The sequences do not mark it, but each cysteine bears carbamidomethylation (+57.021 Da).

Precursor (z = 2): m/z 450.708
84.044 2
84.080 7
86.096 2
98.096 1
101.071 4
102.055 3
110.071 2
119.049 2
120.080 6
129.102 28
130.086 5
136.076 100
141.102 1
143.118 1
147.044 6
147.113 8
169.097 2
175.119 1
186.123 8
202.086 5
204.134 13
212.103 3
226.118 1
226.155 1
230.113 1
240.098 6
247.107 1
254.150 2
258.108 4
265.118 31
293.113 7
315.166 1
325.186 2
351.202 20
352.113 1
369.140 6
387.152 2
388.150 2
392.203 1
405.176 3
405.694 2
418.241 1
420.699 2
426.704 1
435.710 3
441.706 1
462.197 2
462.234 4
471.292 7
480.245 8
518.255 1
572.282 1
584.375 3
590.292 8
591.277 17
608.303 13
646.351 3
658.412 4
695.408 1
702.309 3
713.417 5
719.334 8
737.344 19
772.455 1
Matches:
1) YEQEFGK (prob. 99%)
Modifications: none | Elemental formula: C41H57N9O14 | Share of listed intensity explained: 82% | Backbone bonds with an ion: 6 of 6 | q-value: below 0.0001 | Observed mass: 899.401 Da | Residues whose order the peaks leave open: none
Peaks accounted for:
mz,ion
84.044,Imm-E-H2O
84.080,Imm-K-NH3
101.071,Imm-Q
102.055,Imm-E
120.080,Imm-F
129.102,y1-H2O+
130.086,y1-NH3+
136.076,Imm-Y
147.113,y1+
186.123,y2-H2O+
204.134,y2+
230.113,internal EQ-CO
240.098,internal EQ-H2O
258.108,internal EQ
265.118,a2+
293.113,b2+
351.202,y3+
369.140,internal EQE-H2O
387.152,internal EQE
405.176,internal QEF
441.706,prec-H2O++
462.197,internal QEFG
462.234,y4-H2O+
480.245,y4+
590.292,y5-H2O+
591.277,y5-NH3+
608.303,y5+
719.334,y6-H2O+
737.344,y6+

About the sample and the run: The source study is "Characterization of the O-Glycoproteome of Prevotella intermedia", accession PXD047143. Sample from Prevotella intermedia ATCC 25611 = DSM 20706. Conditions of this sample: strain: ATCC 25611. Protein digestion was performed with trypsin. The mass spectrometer was Orbitrap Fusion Lumos.